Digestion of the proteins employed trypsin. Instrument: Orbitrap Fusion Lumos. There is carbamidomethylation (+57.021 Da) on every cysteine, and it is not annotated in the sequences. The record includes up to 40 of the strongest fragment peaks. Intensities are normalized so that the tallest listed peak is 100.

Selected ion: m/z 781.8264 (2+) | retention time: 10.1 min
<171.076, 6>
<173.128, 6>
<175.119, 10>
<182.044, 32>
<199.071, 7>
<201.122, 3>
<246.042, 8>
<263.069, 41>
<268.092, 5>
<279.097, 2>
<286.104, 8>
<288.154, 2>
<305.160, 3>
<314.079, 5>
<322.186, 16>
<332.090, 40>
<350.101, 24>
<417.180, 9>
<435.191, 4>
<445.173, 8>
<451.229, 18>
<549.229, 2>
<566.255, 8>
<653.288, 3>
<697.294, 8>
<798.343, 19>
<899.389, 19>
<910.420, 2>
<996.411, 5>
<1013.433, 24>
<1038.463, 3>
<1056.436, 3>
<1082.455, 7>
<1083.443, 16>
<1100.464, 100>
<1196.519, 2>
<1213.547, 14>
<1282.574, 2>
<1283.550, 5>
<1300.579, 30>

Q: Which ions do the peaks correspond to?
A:
mz,ion
175.119,y1
322.186,y2
451.229,y3
566.255,y4
697.294,y5
798.343,y6
899.389,y7
1013.433,y8
1100.464,y9
1213.547,y10
1300.579,y11
263.069,b2
350.101,b3
305.160,y2-NH3
549.229,y4-NH3
996.411,y8-NH3
1082.455,y9-H2O
1083.443,y9-NH3
1196.519,y10-NH3
1282.574,y11-H2O
1283.550,y11-NH3
199.071,b2-CH4SO
286.104,b3-CH4SO
332.090,b3-H2O
445.173,b4-H2O
173.128,int(SI-CO)
201.122,int(SI)
288.154,int(SIS)
435.191,int(M[+15.9949]SIS)

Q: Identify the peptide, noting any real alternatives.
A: {"DM[+15.9949]SISNTTMDEFR": "99%"}

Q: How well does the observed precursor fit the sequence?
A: Calc. m/z 781.8267, error -0.4 ppm.

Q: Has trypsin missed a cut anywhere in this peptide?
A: No, none.

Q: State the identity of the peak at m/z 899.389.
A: The peak at m/z 899.389 comes from y7, that is, the last 7 residues (TTMDEFR), charge 1+.

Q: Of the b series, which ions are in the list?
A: b2 and b3.